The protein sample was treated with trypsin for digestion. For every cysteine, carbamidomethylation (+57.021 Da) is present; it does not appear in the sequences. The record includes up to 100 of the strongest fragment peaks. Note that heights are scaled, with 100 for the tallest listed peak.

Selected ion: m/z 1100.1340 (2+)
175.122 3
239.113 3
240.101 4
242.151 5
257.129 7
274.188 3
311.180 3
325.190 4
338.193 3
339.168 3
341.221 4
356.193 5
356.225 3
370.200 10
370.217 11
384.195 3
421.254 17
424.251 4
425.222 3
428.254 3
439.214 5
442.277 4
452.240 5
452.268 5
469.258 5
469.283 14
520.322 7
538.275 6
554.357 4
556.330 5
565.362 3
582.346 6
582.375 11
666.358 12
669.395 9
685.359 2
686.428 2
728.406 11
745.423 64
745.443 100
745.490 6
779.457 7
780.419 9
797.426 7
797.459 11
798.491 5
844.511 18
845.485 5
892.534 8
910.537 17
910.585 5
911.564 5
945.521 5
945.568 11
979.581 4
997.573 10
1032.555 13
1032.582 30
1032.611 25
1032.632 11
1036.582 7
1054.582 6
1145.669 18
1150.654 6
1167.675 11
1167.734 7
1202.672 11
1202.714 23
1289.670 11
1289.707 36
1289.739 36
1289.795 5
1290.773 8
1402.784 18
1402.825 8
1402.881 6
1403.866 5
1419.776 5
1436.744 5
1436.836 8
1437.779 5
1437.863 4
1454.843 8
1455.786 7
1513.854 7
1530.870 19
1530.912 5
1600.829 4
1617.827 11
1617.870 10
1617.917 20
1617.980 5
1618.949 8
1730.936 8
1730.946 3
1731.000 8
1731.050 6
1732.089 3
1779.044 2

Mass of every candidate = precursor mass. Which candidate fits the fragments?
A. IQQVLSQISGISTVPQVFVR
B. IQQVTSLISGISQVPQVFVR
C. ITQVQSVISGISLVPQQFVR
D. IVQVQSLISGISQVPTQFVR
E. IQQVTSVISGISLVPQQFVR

A, IQQVLSQISGISTVPQVFVR. Compare the matched b and y ions: 24 for A, 10 for B, 3 for C, 4 for D and 6 for E.

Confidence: almost certain, 99%
Peak assignments: {"y1": 175.122, "b2": 242.151, "y2": 274.188, "internal VPQ": 325.190, "internal QVL": 341.221, "internal QQV": 356.193, "y3": 421.254, "internal QVLS": 428.254, "b4": 469.283, "y4": 520.322, "b6": 669.395, "y6-NH3": 728.406, "y6": 745.443, "b7-NH3": 780.419, "b7": 797.459, "y7": 844.511, "b8-H2O": 892.534, "b8": 910.537, "y8": 945.568, "b9": 997.573, "y9": 1032.582, "b10-H2O": 1036.582, "b10": 1054.582, "y10": 1145.669, "b11-NH3": 1150.654, "b11": 1167.675, "y11": 1202.672, "y12": 1289.707, "y13": 1402.825, "b14-H2O": 1436.836, "b14-NH3": 1437.779, "b14": 1454.843, "y14-NH3": 1513.854, "y14": 1530.870, "y15": 1617.917, "y16": 1731.000}